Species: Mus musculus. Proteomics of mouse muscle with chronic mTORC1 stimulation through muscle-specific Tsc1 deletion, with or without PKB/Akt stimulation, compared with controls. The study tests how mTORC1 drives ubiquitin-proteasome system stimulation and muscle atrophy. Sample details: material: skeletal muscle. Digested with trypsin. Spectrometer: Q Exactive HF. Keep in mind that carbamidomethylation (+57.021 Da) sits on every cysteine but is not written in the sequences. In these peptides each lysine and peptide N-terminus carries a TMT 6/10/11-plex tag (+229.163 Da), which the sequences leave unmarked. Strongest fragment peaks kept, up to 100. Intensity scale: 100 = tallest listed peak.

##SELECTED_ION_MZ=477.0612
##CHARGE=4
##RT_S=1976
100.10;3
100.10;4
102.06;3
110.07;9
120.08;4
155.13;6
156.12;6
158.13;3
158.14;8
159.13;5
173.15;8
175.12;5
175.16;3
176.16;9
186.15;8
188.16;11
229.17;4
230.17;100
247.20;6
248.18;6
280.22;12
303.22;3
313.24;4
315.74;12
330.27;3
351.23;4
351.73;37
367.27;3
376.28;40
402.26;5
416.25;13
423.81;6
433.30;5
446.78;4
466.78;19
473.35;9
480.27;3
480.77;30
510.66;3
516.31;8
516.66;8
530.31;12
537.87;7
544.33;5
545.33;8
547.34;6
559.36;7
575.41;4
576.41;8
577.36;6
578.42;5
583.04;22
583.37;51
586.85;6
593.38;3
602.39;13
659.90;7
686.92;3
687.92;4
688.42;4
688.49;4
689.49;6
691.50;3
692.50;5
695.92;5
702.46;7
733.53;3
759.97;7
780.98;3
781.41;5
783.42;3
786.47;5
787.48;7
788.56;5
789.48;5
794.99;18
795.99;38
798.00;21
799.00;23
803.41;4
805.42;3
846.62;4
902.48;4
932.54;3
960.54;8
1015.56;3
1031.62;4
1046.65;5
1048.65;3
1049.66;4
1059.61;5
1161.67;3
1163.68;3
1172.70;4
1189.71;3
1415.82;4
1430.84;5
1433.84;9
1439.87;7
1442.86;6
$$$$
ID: KDEEVLKK 0.99
Modifications: only the fixed ones
Elemental formula: C75[13C]16H157N15[15N]4O23
Precursor mass error: +2.0 ppm
Explained intensity: 37%
Cleavages seen: 7 of 7
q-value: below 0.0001
Protein match: Spliceosome RNA helicase Ddx39b (Ddx39b, Q9Z1N5)
Location: 156-163
Order taken from the database: none
Peaks accounted for: 102.06 immonium E, 230.17 cleaved tag, 351.73 b2++, 367.27 y2++, 376.28 y1+, 416.25 b3++, 423.81 y3++, 473.35 y4++, 480.77 b4++, 510.66 b7+++, 530.31 b5++, 537.87 y5++, 586.85 b6++, 593.38 y6-H2O++, 602.39 y6++, 659.90 y7++, 702.46 b2+, 733.53 y2+, 846.62 y3+, 932.54 a4+, 960.54 b4+, 1031.62 a5+, 1059.61 b5+, 1172.70 b6+